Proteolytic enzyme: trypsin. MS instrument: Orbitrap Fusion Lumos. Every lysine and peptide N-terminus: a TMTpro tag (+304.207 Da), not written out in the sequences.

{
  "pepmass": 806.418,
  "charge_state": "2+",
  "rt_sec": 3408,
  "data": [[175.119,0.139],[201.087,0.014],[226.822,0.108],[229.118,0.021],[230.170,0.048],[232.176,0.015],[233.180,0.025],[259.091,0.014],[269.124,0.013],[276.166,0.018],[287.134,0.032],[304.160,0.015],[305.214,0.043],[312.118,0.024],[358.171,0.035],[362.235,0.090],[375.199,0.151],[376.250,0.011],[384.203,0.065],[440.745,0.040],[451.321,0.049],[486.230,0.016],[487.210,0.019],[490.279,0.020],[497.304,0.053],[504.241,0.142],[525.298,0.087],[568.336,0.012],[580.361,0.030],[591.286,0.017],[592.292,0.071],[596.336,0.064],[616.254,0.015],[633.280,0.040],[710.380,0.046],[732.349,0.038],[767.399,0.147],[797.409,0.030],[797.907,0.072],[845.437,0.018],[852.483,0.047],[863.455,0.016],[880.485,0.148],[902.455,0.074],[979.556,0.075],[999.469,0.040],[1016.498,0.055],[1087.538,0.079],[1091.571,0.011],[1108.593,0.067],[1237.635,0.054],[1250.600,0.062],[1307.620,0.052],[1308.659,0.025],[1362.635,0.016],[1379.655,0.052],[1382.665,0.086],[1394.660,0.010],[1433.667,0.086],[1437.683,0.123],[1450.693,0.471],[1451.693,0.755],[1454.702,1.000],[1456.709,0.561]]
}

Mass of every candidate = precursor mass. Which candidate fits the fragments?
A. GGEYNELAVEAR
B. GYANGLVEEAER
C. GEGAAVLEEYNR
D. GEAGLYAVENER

It is B, GYANGLVEEAER.

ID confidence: near certain, 99%
Interpreted peaks:
* 375.20 = y3
* 880.49 = b6
* 767.40 = b5
* 504.24 = y4
* 175.12 = y1
* 362.24 = b1
* 525.30 = b2
* 1087.54 = y10
* 979.56 = b7
* 902.46 = y8
* 797.91 = precursor-NH3^2
* 1108.59 = b8
* 596.34 = b3
* 1250.60 = y11
* 1016.50 = y9
* 1237.64 = b9
* 497.30 = a2
* 852.48 = a6
* 710.38 = b4
* 305.21 = whole tag
* 633.28 = y5
* 999.47 = y9-NH3
* 732.35 = y6
* 358.17 = y3-NH3
* 287.13 = y2-NH3
* 797.41 = precursor-H2O^2
* 487.21 = y4-NH3
* 845.44 = y7
* 863.46 = b6-NH3
* 486.23 = y4-H2O
* 304.16 = y2
* 616.25 = y5-NH3
* 568.34 = a3
* 1091.57 = b8-NH3